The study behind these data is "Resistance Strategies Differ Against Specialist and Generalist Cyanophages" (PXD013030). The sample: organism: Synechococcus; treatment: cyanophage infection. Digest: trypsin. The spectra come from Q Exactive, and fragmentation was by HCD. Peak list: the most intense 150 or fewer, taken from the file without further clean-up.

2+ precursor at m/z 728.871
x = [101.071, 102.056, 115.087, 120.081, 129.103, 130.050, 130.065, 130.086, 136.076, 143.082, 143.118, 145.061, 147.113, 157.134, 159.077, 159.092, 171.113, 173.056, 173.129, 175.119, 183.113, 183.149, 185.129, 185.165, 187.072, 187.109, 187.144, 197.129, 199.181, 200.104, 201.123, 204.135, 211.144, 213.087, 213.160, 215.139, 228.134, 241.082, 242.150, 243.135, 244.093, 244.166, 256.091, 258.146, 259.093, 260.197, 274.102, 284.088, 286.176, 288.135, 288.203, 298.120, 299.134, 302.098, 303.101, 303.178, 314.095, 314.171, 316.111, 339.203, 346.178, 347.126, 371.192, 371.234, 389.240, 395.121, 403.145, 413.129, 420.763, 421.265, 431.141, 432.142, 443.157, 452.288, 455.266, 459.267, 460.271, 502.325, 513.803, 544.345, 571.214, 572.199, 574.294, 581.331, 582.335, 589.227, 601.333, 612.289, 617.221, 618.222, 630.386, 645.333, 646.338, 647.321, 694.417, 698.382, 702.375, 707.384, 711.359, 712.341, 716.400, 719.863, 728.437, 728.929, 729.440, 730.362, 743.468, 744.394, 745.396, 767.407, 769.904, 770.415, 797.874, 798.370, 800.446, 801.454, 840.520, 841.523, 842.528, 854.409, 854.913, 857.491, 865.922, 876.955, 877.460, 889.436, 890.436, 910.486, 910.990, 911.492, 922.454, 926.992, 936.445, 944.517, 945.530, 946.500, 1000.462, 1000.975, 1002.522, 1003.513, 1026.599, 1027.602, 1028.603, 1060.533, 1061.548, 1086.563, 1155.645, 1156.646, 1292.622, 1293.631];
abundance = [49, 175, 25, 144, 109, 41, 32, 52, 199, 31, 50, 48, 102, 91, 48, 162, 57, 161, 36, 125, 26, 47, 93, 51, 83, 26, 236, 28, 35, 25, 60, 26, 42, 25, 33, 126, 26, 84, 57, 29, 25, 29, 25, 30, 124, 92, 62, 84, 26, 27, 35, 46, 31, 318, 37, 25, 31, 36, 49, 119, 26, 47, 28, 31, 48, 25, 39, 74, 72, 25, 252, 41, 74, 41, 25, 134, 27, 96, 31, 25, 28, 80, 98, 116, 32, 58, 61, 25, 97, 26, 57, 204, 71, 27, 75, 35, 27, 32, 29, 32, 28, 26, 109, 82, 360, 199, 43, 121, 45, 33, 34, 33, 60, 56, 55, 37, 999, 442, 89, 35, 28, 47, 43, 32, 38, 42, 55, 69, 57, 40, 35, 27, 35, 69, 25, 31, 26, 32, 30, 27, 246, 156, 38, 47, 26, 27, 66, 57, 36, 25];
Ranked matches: {"DGEEWPLQLELK": "very strong, 99%"}
Molecular formula: C66H101N15O22
Monoisotopic mass: 1455.7246 Da
Bond coverage: 10 of 11
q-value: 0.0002
Stretches of unproven order: D1-G2
Annotation: y1 = 147.113, y2 = 260.197, y3 = 389.240, y4 = 502.325, y5 = 630.386, y6 = 743.468, y7 = 840.520, y7++ = 420.763, y8 = 1026.599, y8++ = 513.803, y9 = 1155.645, b2 = 173.056, b3 = 302.098, b4 = 431.141, b5 = 617.221, y1-H2O = 129.103, y1-NH3 = 130.086, y3-H2O = 371.234, b3-H2O = 284.088, b4-H2O = 413.129, b11-H2O = 1292.622, a2 = 145.061, a3 = 274.102, a4 = 403.145, a5 = 589.227, p-H2O++ = 719.863, int PLQ = 339.203, int QLE = 371.192, int PLQL = 452.288, int PLQLE = 581.331, int PLQLEL = 694.417, Q immonium = 101.071, E immonium = 102.056, W immonium = 159.092, b3 M+1 = 303.101, y7++ M+1 = 421.265, b4 M+1 = 432.142, int PLQLE M+1 = 582.335, b5 M+1 = 618.222, y7 M+1 = 841.523, y7 M+2 = 842.528, y8 M+1 = 1027.602, y8 M+2 = 1028.603, y9 M+1 = 1156.646, b11-H2O M+1 = 1293.631